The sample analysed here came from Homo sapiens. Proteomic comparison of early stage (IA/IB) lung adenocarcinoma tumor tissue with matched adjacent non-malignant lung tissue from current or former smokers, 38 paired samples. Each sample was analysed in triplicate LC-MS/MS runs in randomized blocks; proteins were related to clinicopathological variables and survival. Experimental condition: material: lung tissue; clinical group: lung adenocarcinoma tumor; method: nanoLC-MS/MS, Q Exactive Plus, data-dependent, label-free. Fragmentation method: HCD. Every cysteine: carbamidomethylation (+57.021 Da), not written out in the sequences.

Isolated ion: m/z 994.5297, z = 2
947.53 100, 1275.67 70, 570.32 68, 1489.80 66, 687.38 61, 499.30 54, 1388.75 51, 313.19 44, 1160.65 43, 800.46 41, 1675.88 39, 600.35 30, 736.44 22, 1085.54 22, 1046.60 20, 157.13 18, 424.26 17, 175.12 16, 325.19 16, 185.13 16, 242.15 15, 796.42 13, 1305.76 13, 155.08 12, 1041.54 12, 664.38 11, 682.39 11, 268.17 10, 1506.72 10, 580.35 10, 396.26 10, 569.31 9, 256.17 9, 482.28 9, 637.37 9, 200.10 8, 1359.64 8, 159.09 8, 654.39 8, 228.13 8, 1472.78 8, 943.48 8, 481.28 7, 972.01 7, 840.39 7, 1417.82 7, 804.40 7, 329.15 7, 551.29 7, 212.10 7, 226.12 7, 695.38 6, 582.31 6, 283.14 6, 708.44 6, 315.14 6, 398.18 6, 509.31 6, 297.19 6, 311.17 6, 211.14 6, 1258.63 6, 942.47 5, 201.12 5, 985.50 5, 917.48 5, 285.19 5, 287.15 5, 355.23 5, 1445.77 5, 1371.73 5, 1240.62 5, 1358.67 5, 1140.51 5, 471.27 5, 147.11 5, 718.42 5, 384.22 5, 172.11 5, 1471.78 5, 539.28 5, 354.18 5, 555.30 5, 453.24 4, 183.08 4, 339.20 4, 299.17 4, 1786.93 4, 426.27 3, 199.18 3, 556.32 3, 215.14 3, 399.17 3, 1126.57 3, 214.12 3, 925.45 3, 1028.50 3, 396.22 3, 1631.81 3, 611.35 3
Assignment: ALQWTLDNVFLSTPNLR [secure, 99%]
Modifications: none
Calculated mass: 1987.0527 Da
Mass error: -4.0 ppm
Explained intensity: 62%
Bond coverage: 13 of 16
From protein: Collagen alpha-6(VI) chain (COL6A6, A6NMZ7)
Protein positions: 2064-2080
Protein's organism: Homo sapiens
Order not fixed by the main ion series: A1-L2, P14-L16
Fragment assignments: 175.12 is y(1); 499.30 is y(4); 600.35 is y(5); 687.38 is y(6); 800.46 is y(7); 947.53 is y(8); 1046.60 is y(9); 1160.65 is y(10); 1275.67 is y(11); 1388.75 is y(12); 1489.80 is y(13); 1675.88 is y(14); 185.13 is b(2); 313.19 is b(3); 942.47 is b(8); 1041.54 is b(9); 482.28 is y(4)-NH3; 1258.63 is y(11)-NH3; 1371.73 is y(12)-NH3; 1472.78 is y(13)-NH3; 582.31 is b(5)-H2O; 695.38 is b(6)-H2O; 157.13 is a(2); 285.19 is a(3); 201.12 is internal-LS; 212.10 is internal-PN; 214.12 is internal-NV; 215.14 is internal-TL; 228.13 is internal-NL; 242.15 is internal-LQ; 287.15 is internal-QW-CO; 315.14 is internal-QW; 325.19 is internal-PNL; 329.15 is internal-DNV; 159.09 is immonium W